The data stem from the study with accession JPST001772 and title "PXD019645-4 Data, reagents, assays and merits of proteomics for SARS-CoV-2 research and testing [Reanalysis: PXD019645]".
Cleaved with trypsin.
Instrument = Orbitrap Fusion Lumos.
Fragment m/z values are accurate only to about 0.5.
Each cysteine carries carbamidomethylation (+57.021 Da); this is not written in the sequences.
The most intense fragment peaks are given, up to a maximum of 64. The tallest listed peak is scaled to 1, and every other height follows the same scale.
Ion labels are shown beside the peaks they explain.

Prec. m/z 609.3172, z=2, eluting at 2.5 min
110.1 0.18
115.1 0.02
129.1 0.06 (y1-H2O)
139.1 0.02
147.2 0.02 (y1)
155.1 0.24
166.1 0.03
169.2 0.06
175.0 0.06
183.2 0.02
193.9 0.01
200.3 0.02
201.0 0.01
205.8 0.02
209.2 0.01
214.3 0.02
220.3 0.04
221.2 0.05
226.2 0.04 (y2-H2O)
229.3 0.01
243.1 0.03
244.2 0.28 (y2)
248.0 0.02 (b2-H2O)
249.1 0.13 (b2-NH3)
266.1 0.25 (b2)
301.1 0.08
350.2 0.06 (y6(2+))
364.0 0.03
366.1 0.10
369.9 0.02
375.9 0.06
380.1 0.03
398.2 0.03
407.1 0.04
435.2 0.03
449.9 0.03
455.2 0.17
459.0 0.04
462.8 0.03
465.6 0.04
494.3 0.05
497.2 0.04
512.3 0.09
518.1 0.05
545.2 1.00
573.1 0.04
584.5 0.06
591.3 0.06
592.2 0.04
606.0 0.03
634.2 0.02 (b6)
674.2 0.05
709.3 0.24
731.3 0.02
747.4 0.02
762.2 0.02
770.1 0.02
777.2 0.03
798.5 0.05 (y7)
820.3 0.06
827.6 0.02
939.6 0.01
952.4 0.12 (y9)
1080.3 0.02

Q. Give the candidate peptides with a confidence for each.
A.
* HQPGVDKPDPK | almost certain, 99%

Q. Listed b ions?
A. b2 and b6.

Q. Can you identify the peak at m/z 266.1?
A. That's b2 at m/z 266.1, in other words the first 2 residues (HQ), charge 1+.